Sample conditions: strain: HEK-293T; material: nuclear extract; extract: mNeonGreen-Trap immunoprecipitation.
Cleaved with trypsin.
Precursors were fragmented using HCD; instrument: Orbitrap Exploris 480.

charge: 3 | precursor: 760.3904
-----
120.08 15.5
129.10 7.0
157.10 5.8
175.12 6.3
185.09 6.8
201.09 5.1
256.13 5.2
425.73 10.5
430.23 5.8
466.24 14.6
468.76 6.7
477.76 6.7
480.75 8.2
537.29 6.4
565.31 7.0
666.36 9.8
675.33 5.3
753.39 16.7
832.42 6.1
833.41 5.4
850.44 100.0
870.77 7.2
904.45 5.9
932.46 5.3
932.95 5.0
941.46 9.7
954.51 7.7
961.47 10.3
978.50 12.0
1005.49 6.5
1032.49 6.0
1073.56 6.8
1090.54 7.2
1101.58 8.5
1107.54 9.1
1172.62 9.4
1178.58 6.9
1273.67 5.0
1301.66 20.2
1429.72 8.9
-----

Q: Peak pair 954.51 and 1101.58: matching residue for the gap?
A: It works out to 147.07, which fits phenylalanine (F) (residue mass 147.07).

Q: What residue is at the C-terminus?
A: The residue is arginine (R).

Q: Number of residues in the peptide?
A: The peptide has 21 residues.

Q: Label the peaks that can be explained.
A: 175.12 [y1 +R], 466.24 [y4 +GYA], 565.31 [y5 +V], 666.36 [y6 +T], 753.39 [y7 +S], 850.44 [y8 +P], 425.73 [y8^2+], 978.50 [y9 +Q], 1107.54 [y10 +E], 1178.58 [y11 +A], 941.46 [y17^2+], 1005.49 [y18^2+ +Q], 1090.54 [y20^2+ +GL], 157.10 [b2 +VG], 954.51 [b9], 477.76 [b9^2+], 1101.58 [b10 +F], 1172.62 [b11 +A], 1301.66 [b12 +E], 1429.72 [b13 +Q], 833.41 [y8-NH3], 961.47 [y9-NH3], 480.75 [y9-H2O^2+], 932.46 [y17-H2O^2+], 932.95 [y17-NH3^2+], 468.76 [b9-H2O^2+], 129.10 [a2], 1273.67 [a12], 185.09 [int(PS)], 201.09 [int(AE)], 120.08 [imm F]

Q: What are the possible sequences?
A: VGLQANRNTFAEQPSTVGYAR
Chance of being right: 0.99
Not ruled out: none close

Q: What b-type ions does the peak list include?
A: b2, b9, b10, b11, b12 and b13.